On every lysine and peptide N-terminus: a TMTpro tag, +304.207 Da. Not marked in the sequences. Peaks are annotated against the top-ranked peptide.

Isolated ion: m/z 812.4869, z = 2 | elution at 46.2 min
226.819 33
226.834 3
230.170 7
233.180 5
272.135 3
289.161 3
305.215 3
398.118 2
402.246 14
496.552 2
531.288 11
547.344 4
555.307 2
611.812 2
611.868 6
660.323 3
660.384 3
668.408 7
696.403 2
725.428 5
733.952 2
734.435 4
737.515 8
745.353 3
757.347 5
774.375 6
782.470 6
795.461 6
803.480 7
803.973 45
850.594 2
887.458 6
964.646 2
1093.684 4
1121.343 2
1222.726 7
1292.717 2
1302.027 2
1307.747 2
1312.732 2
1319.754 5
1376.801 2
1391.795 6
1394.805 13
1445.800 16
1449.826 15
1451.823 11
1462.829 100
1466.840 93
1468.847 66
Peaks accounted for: y2 = 289.16, y3 = 402.25, y4 = 531.29, y5 = 660.32, y6 = 774.38, y7 = 887.46, b1 = 737.52, b2 = 850.59, b3 = 964.65, b4 = 1093.68, b4(2+) = 547.34, b5 = 1222.73, b5(2+) = 611.87, b6(2+) = 668.41, b7(2+) = 725.43, y2-17 = 272.14, y6-17 = 757.35, prec-18(2+) = 803.48, prec-17(2+) = 803.97, whole tag = 305.22
Potential peptides:
1. KLNEELNR (prob. 0.99)
Mods: only the fixed ones
Molecular formula: C58[13C]14H124N16[15N]4O21
Theoretical neutral mass: 1622.9601 Da
Mass error: -0.5 ppm
Intensity explained: 26%
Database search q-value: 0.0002
Precursor neutral mass: 1622.959 Da
Order not fixed by the main ion series: none

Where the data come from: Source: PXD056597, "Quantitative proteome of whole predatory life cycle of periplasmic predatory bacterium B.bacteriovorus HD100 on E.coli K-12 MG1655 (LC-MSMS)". The sample was taken from Bdellovibrio bacteriovorus HD100. The sample: strain: HD100 and K-12 MG1655; material: cell pellet; genotype: wild type; medium: Ca/HEPES buffer. Protein digestion was performed with trypsin. Which instrument? Orbitrap Fusion Lumos.